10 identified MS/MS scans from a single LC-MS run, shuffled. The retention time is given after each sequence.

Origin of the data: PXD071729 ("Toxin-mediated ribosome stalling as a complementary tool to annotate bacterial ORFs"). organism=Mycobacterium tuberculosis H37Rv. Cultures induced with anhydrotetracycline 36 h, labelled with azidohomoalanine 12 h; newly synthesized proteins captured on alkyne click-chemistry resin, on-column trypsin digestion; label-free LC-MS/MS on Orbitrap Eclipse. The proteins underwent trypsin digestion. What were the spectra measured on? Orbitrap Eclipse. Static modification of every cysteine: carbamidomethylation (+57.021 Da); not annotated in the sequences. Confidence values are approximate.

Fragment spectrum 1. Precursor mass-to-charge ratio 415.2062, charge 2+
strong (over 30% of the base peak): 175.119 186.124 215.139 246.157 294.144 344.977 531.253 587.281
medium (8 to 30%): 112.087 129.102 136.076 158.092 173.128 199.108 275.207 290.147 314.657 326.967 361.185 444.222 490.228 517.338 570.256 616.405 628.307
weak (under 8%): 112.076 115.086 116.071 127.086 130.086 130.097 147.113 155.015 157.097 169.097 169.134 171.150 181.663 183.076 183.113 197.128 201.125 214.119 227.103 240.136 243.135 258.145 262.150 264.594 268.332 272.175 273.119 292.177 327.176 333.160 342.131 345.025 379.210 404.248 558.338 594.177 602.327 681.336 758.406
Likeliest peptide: LEPEDAR
Probability correct: 0.99
Fragment matches:
* 112.087 = immonium R-NH3
* 158.092 = y1-NH3+
* 175.119 = y1+
* 215.139 = a2+
* 243.135 = b2+
* 246.157 = y2+
* 294.144 = y5++
* 342.131 = int PED
* 361.185 = y3+
* 490.228 = y4+
* 570.256 = y5-NH3+
* 587.281 = y5+
RT: 25.7 min

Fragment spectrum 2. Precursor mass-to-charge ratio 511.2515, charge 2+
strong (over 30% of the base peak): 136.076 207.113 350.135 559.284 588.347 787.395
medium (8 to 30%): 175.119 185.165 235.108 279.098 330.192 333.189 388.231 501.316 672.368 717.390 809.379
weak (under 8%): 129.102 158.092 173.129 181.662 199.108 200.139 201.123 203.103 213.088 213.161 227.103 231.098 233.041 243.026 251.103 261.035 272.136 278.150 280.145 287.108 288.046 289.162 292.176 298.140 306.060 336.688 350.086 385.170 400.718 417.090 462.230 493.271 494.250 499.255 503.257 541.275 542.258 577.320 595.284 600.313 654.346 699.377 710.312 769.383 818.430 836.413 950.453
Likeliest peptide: AYDLPEASR
Probability correct: 0.99
Fragment matches:
* 136.076 = immonium Y
* 158.092 = y1-NH3+
* 175.119 = y1+
* 199.108 = int PE-CO
* 207.113 = a2+
* 227.103 = int PE
* 235.108 = b2+
* 251.103 = int YD-CO
* 279.098 = int YD
* 280.145 = y5++
* 298.140 = int PEA
* 333.189 = y3+
* 336.688 = y6++
* 350.135 = b3+
* 385.170 = int PEAS
* 462.230 = y4+
* 541.275 = y5-H2O+
* 542.258 = b5-H2O+
* 559.284 = y5+
* 672.368 = y6+
* 769.383 = y7-H2O+
* 787.395 = y7+
* 950.453 = y8+
RT: 69.7 min

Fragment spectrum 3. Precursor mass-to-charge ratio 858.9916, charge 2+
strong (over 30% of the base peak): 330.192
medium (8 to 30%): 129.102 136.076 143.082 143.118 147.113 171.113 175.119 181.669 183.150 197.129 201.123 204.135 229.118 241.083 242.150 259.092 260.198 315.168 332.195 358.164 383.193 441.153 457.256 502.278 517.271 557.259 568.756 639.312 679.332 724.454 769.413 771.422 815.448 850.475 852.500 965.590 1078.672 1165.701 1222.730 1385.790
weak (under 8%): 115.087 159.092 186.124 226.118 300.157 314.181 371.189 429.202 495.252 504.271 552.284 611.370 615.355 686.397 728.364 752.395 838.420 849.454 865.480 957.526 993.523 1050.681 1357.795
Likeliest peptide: VRQQVIQLLSGYQGK
Probability correct: 0.99
Fragment matches:
* 129.102 = y1-H2O+
* 136.076 = immonium Y
* 147.113 = y1+
* 186.124 = y2-H2O+
* 204.135 = y2+
* 314.181 = y3-H2O+
* 315.168 = y3-NH3+
* 332.195 = y3+
* 495.252 = y4+
* 552.284 = y5+
* 611.370 = b5+
* 639.312 = y6+
* 724.454 = b6+
* 752.395 = y7+
* 850.475 = parent-NH3++
* 852.500 = b7+
* 865.480 = y8+
* 965.590 = b8+
* 993.523 = y9+
* 1050.681 = a9+
* 1078.672 = b9+
* 1165.701 = b10+
* 1222.730 = b11+
* 1357.795 = a12+
* 1385.790 = b12+
RT: 124.2 min

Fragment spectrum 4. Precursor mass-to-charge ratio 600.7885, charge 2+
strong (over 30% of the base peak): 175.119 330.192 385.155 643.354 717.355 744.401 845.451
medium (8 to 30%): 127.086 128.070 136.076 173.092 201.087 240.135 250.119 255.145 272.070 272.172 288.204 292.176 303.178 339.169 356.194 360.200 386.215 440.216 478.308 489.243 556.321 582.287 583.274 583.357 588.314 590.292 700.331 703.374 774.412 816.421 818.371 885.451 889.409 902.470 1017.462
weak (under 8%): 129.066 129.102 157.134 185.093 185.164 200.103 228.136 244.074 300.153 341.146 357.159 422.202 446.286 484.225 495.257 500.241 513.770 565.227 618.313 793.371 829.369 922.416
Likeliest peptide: (pyro)-QCLVEVEGQR
Probability correct: 0.99
Fragment matches:
* 175.119 = y1+
* 244.074 = a2+
* 272.070 = b2+
* 303.178 = y2+
* 357.159 = a3+
* 360.200 = y3+
* 385.155 = b3+
* 484.225 = b4+
* 489.243 = y4+
* 588.314 = y5+
* 700.331 = y6-NH3+
* 717.355 = y6+
* 816.421 = y7+
Probable second peptide in the scan: AEVQAIATDGAR, 2+, precursor 601.31. Ions: b2+ 201.087, y6+ 590.292, y7+ 703.374, y8+ 774.412, y9+ 902.470
RT: 66.4 min

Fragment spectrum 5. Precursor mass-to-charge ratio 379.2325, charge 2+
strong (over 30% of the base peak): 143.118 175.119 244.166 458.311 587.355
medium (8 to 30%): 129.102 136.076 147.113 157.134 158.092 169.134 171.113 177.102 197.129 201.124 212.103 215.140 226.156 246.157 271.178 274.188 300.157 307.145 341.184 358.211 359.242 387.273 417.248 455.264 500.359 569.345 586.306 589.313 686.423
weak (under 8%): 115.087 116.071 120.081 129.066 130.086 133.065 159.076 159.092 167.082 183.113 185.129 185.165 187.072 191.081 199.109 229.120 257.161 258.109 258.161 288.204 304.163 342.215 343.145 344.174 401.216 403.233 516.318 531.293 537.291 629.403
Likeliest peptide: AVEVALR
Probability correct: 0.98
Fragment matches:
* 143.118 = a2+
* 157.134 = int AL-CO
* 158.092 = y1-NH3+
* 171.113 = b2+
* 175.119 = y1+
* 185.129 = int AL
* 201.124 = int VE-CO
* 229.120 = int VE
* 271.178 = y2-NH3+
* 288.204 = y2+
* 300.157 = b3+
* 342.215 = y3-NH3+
* 359.242 = y3+
* 458.311 = y4+
* 569.345 = y5-H2O+
* 587.355 = y5+
* 686.423 = y6+
RT: 76.5 min

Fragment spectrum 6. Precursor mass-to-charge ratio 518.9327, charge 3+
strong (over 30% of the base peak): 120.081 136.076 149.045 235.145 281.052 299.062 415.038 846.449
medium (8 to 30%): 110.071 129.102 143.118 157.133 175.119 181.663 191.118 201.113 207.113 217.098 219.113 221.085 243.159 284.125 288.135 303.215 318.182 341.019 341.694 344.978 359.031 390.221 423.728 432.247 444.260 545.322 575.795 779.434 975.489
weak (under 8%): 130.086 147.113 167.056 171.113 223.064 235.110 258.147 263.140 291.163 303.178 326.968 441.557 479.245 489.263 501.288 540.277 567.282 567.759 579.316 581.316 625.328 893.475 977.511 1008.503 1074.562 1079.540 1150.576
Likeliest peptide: FSAVAADNPHAWIR
Probability correct: 0.99
Fragment matches:
* 110.071 = immonium H
* 120.081 = immonium F
* 175.119 = y1+
* 207.113 = a2+
* 217.098 = b2-H2O+
* 235.110 = b2+
* 258.147 = int SAV
* 288.135 = b3-H2O+
* 341.694 = y5++
* 390.221 = y6++
* 540.277 = y9++
* 545.322 = y4+
* 567.282 = y10-NH3++
* 575.795 = y10++
* 625.328 = y11++
* 779.434 = y6+
* 893.475 = y7+
* 1008.503 = y8+
* 1079.540 = y9+
* 1150.576 = y10+
RT: 122.6 min

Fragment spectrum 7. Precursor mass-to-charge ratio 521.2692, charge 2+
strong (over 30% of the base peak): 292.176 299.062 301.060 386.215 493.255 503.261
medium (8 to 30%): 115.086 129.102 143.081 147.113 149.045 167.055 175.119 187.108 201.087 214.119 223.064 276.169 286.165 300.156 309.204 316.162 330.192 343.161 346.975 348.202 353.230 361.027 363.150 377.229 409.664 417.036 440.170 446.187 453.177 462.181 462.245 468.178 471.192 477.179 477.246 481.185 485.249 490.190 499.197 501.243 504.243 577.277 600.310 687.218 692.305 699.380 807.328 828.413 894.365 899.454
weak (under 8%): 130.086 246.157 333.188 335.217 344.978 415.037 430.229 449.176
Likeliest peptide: AAAEVVDPNR
Probability correct: 0.99
Fragment matches:
* 115.086 = a2+
* 143.081 = b2+
* 175.119 = y1+
* 214.119 = b3+
* 300.156 = int AEV
* 343.161 = b4+
* 386.215 = y3+
* 501.243 = y4+
* 600.310 = y5+
* 699.380 = y6+
* 828.413 = y7+
* 899.454 = y8+
RT: 33.2 min

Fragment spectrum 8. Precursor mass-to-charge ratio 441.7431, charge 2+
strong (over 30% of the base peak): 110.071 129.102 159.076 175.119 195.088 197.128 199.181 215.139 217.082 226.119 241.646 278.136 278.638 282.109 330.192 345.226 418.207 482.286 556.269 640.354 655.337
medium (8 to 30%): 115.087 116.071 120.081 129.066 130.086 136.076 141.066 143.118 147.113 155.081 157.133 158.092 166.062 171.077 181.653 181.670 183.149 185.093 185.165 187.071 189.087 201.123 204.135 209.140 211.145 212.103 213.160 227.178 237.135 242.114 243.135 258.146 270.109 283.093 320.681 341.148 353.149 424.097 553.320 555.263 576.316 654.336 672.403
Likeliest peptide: ELSAHGIR
Probability correct: 0.99
Fragment matches:
* 110.071 = immonium H
* 158.092 = y1-NH3+
* 175.119 = y1+
* 215.139 = a2+
* 241.646 = y4++
* 243.135 = b2+
* 320.681 = y6++
* 345.226 = y3+
* 482.286 = y4+
* 553.320 = y5+
* 640.354 = y6+
RT: 93.3 min

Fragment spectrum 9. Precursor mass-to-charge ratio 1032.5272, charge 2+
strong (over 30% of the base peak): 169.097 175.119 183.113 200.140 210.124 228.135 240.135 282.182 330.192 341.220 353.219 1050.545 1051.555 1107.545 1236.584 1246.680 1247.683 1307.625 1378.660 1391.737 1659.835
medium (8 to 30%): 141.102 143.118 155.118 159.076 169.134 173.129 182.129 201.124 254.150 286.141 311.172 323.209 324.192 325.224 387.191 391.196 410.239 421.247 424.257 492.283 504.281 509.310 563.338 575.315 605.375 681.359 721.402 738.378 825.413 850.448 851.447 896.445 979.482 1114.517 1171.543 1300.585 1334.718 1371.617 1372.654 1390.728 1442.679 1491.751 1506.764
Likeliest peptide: QVLPALAAEGAM(ox)ASYALSER
Probability correct: 0.99
Fragment matches:
* 175.119 = y1+
* 200.140 = a2+
* 210.124 = b2-H2O+
* 228.135 = b2+
* 282.182 = int LPA
* 323.209 = b3-H2O+
* 324.192 = b3-NH3+
* 341.220 = b3+
* 353.219 = int PALA
* 391.196 = y3+
* 421.247 = b4-NH3+
* 424.257 = int PALAA
* 492.283 = b5-NH3+
* 504.281 = y4+
* 509.310 = b5+
* 575.315 = y5+
* 605.375 = b6-NH3+
* 738.378 = y6+
* 825.413 = y7+
* 896.445 = y8+
* 979.482 = y9-CH4SO+
* 1107.545 = y11-CH4SO+
* 1114.517 = y10+
* 1171.543 = y11+
* 1236.584 = y12-CH4SO+
* 1300.585 = y12+
* 1307.625 = y13-CH4SO+
* 1371.617 = y13+
* 1378.660 = y14-CH4SO+
* 1442.679 = y14+
* 1491.751 = y15-CH4SO+
* 1659.835 = y17-CH4SO+
Probable second peptide in the scan: VTGLDADGSPVSIEGTGLFAR, 2+, precursor 1031.53. Ions: b2+ 201.124, y7+ 721.402, y8+ 850.448, y12+ 1246.680, y14+ 1390.728
RT: 112.8 min

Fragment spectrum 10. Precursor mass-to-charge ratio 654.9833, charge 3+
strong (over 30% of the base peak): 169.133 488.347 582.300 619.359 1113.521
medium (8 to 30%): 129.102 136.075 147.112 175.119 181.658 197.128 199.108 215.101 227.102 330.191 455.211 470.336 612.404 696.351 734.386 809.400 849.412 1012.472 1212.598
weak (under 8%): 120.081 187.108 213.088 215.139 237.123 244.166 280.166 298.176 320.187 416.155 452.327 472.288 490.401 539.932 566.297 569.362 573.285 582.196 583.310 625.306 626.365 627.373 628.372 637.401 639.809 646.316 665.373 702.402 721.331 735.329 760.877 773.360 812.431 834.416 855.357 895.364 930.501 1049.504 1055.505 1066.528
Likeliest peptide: VDMPELDPSGAPDRPGGPR
Probability correct: 0.99
Fragment matches:
* 175.119 = y1+
* 187.108 = a2+
* 215.101 = b2+
* 320.187 = y6++
* 455.211 = int PELD
* 539.932 = y16+++
* 573.285 = y12-H2O++
* 582.300 = y12++
* 639.809 = y13++
* 696.351 = y14++
* 760.877 = y15++
* 809.400 = y16++
* 834.416 = y8-NH3+
* 1049.504 = y11-NH3+
* 1066.528 = y11+
Probable second peptide in the scan: PVTYDDFPSLR, 2+, precursor 655.33. Ions: b2+ 197.128, b3+ 298.176, y4+ 472.288, y7+ 849.412, y8+ 1012.472, y9+ 1113.521
RT: 101.3 min